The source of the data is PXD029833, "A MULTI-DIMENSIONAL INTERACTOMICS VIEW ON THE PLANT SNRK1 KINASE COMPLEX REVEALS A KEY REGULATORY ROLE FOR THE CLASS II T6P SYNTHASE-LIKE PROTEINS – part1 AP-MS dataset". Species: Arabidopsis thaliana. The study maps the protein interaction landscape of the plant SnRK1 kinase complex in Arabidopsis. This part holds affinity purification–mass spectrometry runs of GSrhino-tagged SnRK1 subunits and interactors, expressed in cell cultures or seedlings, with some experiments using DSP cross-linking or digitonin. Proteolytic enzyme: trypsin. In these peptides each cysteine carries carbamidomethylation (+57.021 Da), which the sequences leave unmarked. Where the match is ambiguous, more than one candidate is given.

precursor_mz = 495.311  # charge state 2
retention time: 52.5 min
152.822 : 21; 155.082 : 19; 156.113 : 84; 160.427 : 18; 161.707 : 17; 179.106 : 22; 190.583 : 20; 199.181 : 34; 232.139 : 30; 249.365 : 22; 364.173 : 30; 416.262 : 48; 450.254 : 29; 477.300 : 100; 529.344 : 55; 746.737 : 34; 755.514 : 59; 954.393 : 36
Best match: FSIILGIAR [fairly confident]
PTMs: none
Molecular formula: C47H80N12O11
Backbone bonds with an ion: 3 of 8
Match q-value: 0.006
Precursor neutral mass: 988.607 Da
Order not shown by the fragments: F1-S2, G6-R9
Fragment assignments:
416.262	y4
529.344	y5
755.514	y7